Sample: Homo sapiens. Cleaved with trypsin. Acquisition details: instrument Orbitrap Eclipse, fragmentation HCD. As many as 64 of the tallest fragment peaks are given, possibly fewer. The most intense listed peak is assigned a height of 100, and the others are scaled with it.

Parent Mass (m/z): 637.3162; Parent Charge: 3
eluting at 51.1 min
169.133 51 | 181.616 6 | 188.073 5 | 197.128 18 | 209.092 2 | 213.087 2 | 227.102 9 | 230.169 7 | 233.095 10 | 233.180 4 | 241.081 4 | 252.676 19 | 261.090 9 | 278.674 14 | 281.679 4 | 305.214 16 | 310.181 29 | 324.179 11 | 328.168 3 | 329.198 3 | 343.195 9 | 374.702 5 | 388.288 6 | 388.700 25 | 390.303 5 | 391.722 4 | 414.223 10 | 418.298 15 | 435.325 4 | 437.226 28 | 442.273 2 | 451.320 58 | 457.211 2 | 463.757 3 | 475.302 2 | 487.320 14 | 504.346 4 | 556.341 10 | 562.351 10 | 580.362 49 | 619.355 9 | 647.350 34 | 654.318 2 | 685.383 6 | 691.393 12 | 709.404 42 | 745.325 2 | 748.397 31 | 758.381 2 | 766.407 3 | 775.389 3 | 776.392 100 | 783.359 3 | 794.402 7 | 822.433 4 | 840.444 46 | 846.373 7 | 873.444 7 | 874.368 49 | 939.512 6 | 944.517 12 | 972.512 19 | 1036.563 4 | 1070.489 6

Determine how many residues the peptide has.
It has 10 residues.

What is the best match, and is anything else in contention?
(tmtpro)-LS(ph)C(cam)EPVMEEK(tmtpro) - near certain

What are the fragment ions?
- 169.133: int PV-28
- 197.128: int PV
- 209.092: int EP-18
- 227.102: int EP
- 233.095: int ME-28
- 261.090: int ME
- 281.679: y2-18(2+)
- 305.214: cleaved tag
- 328.168: int PVM
- 390.303: a1
- 418.298: b1
- 451.320: y1
- 457.211: int EPVM
- 487.320: b2-98
- 562.351: y2-18
- 580.362: y2
- 647.350: b3-98
- 654.318: y8-18(2+)
- 691.393: y3-18
- 709.404: y3
- 745.325: b3
- 776.392: b4-98
- 822.433: y4-18
- 840.444: y4
- 846.373: a4
- 873.444: b5-98
- 874.368: b4
- 939.512: y5
- 972.512: b6-98
- 1036.563: y6
- 1070.489: b6

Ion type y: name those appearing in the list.
y1, y2, y3, y4, y5 and y6.

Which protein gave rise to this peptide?
Cdc42 effector protein 3 (CDC42EP3, Q9UKI2), residues 143 to 152.

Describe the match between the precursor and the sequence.
Compared with the calculated m/z (637.3147), the error amounts to +2.3 ppm.